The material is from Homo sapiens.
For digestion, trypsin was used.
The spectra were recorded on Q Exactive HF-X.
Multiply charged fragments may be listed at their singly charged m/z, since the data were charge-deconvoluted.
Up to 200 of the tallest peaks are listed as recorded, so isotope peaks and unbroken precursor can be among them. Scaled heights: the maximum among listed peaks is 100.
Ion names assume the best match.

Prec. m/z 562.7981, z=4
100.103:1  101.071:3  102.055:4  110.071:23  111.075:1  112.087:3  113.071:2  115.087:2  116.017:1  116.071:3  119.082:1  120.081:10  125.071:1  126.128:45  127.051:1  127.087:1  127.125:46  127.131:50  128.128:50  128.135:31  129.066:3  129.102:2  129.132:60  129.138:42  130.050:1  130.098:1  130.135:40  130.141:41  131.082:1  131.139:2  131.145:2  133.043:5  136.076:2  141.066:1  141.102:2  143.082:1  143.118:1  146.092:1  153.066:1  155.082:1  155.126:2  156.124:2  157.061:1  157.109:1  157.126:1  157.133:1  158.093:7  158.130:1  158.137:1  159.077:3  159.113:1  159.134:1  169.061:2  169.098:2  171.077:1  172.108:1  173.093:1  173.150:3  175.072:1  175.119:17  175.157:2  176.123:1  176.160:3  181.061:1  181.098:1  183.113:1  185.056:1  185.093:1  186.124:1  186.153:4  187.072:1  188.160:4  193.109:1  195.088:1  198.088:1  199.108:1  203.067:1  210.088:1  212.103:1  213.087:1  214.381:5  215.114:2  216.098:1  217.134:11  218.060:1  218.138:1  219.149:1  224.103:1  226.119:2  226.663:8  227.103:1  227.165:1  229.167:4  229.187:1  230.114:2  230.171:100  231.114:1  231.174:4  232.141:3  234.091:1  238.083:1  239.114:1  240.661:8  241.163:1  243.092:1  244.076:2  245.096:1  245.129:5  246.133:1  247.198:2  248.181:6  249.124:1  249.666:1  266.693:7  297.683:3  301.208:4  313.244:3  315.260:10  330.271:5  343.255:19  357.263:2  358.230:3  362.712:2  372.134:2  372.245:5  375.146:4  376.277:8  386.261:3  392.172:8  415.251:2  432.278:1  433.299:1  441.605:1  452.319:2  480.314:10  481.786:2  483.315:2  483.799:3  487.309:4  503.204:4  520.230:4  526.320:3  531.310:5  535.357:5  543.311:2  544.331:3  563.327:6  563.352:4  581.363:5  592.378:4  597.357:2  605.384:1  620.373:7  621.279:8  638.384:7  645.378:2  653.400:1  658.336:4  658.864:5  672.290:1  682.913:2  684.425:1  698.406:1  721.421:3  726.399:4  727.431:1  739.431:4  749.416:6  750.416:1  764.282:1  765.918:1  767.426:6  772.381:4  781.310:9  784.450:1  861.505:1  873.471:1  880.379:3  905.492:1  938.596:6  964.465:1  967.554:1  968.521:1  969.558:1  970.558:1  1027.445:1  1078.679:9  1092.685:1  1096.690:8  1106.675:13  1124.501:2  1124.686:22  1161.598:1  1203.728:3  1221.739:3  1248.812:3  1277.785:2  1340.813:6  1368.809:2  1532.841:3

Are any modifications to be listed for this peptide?
Yes: a TMT 6/10/11-plex tag on the N-terminus, a TMT 6/10/11-plex tag on K6, carbamidomethylation on C10 and carbamidomethylation on C13.

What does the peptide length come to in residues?
Length: 15 residues.

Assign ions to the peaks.
175.119: y1
232.141: y2
392.172: y3
520.230: y4
621.279: y5
781.310: y6
880.379: y7
1027.445: y8
1124.501: y9
343.255: b1
480.314: b2
240.661: b2^2
581.363: b3
638.384: b4
767.426: b5
1124.686: b6
1221.739: b7
1368.809: b8
543.311: b10^3
157.109: y1-H2O
158.093: y1-NH3
215.114: y2-NH3
375.146: y3-NH3
503.204: y4-NH3
764.282: y6-NH3
620.373: b4-H2O
749.416: b5-H2O
1106.675: b6-H2O
1203.728: b7-H2O
315.260: a1
452.319: a2
739.431: a5
1096.690: a6
1340.813: a8
526.320: int. GEK[+229.1629]-H2O
544.331: int. GEK[+229.1629]
645.378: int. TGEK[+229.1629]
101.071: imm. Q
102.055: imm. E
110.071: imm. H
112.087: imm. R-NH3
120.081: imm. F
133.043: imm. C(cam)
230.171: whole tag
126.128: reporter ion
127.125: reporter ion
127.131: reporter ion
128.128: reporter ion
128.135: reporter ion
129.132: reporter ion
129.138: reporter ion
130.135: reporter ion
130.141: reporter ion
131.139: reporter ion
131.145: reporter ion
111.075: imm. H M+1
176.123: y1 M+1
231.174: whole tag M+1
241.163: b2^2 M+1
750.416: b5-H2O M+1

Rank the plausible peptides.
* [+229.1629]-IHTGEK[+229.1629]PFVC[+57.0215]TQC[+57.0215]GR (confidence 99%)

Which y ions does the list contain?
y1, y2, y3, y4, y5, y6, y7, y8 and y9.